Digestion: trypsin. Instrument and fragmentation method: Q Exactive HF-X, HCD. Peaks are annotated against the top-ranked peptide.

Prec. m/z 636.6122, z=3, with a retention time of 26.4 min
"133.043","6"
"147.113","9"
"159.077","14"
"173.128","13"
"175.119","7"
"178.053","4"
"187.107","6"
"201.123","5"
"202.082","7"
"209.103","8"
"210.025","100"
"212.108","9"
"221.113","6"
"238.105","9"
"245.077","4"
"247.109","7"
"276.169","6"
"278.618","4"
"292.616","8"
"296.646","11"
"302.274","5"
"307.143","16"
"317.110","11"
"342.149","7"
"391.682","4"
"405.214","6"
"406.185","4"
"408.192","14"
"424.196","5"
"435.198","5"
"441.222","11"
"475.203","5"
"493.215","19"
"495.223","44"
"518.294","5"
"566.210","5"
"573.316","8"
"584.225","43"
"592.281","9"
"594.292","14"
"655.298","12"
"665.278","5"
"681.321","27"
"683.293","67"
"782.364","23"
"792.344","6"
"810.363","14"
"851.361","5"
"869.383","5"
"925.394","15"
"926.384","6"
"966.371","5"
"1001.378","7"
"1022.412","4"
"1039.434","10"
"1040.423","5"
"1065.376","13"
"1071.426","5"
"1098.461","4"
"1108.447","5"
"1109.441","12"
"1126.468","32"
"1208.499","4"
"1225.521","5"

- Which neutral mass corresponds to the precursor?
  Using (m/z − 1.00728) × 3, the mass is 1906.815 Da.

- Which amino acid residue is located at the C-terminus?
  Lysine, i.e. K.

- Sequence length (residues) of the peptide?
  The peptide has 17 residues.

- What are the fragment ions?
  133.043: Imm-C(cam), 147.113: y1+, 187.107: int. VS, 202.082: int. SN, 209.103: b2+, 245.077: int. DE, 292.616: b5++, 307.143: y2+, 317.110: int. SND, 342.149: b6++, 391.682: b7++, 406.185: b4-H2O+, 408.192: y3+, 424.196: b4+, 435.198: b8++, 495.223: y4+, 566.210: b5-H2O+, 584.225: b5+, 594.292: y5+, 655.298: a6+, 665.278: b6-H2O+, 681.321: y6+, 683.293: b6+, 782.364: b7+, 810.363: y7+, 869.383: b8+, 925.394: y8+, 1022.412: y9-NH3+, 1039.434: y9+, 1098.461: b10+, 1108.447: y10-H2O+, 1109.441: y10-NH3+, 1126.468: y10+, 1208.499: y11-NH3+

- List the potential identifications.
  HANTC[+57.0215]VVSNDESVSTC[+57.0215]K, probability 0.99

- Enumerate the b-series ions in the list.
  b2, b4, b5, b6, b7, b8 and b10.

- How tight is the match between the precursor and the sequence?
  Computed m/z 636.6123, giving -0.1 ppm error.